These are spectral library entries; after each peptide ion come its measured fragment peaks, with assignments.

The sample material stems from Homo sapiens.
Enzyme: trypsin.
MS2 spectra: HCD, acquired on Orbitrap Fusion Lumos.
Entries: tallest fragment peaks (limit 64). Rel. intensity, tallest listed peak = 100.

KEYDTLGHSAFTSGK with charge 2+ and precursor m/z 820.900
<pre>
[136.076,23] = immonium Y
[145.097,27]
[147.113,48] = y1
[155.081,19]
[171.076,42]
[175.119,65]
[178.226,21]
[204.134,62] = y2
[233.165,29]
[240.134,37] = b2-H2O
[258.090,18]
[258.145,25] = b2
[261.159,26]
[283.141,18]
[284.171,29]
[291.166,50] = y3
[319.161,29]
[357.213,25]
[381.213,22]
[387.133,18]
[389.255,26]
[392.214,39] = y4
[414.235,23]
[421.209,20] = b3
[425.181,36]
[432.246,60]
[484.329,22]
[502.339,75]
[536.235,29] = b4
[539.284,25] = y5
[560.341,72]
[607.309,28]
[610.324,19] = y6
[617.365,77]
[666.313,22]
[692.332,29] = y13(2+)
[697.352,47] = y7
[721.346,20]
[725.394,16]
[735.342,25]
[756.435,57]
[756.855,17] = y14(2+)
[757.422,51]
[802.353,22]
[802.478,20]
[803.408,28]
[804.393,36]
[806.373,19]
[811.888,30] = parent-H2O(2+)
[812.386,36] = parent-NH3(2+)
[834.412,30] = y8
[891.431,100] = y9
[944.448,24] = b8
[962.463,46]
[976.519,20]
[1004.508,26] = y10
[1102.520,20] = b10
[1105.560,45] = y11
[1122.493,21]
[1182.572,28]
[1220.588,39] = y12
[1249.584,26] = b11
[1383.647,46] = y13
[1512.687,24] = y14
</pre>
Confidence in the match: 99%

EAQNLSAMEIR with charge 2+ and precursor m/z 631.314
<pre>
[120.081,14]
[129.066,11]
[129.102,29]
[130.086,18]
[136.076,24]
[144.065,24]
[147.113,40]
[155.081,14]
[171.076,15]
[173.092,11] = a2
[175.119,30] = y1
[183.076,12] = b2-H2O
[185.092,10]
[185.165,21]
[189.087,34]
[199.071,19]
[201.123,14]
[217.082,16]
[229.118,13]
[231.098,11]
[242.114,18]
[243.109,10]
[258.145,15]
[276.156,11]
[288.203,21] = y2
[291.166,22]
[311.135,19] = b3-H2O
[313.187,15]
[341.182,15]
[390.235,10]
[391.689,11]
[398.203,9]
[417.246,10] = y3
[425.178,10] = b4-H2O
[441.244,12]
[469.241,29]
[522.270,10] = y9-H2O(2+)
[538.262,11] = b5-H2O
[548.286,15] = y4
[613.332,13]
[619.324,33] = y5
[677.345,9]
[684.313,13]
[685.317,14]
[706.355,100] = y6
[743.387,10]
[765.368,12]
[773.438,16]
[773.876,10]
[781.366,63]
[790.430,17]
[819.438,30] = y7
[839.410,22]
[872.429,23]
[881.479,12]
[889.497,14]
[896.457,11]
[933.481,42] = y8
[967.531,11]
[968.535,11]
[985.518,10]
[995.526,27]
[996.529,37]
[1114.555,13]
</pre>
Confidence in the match: 99%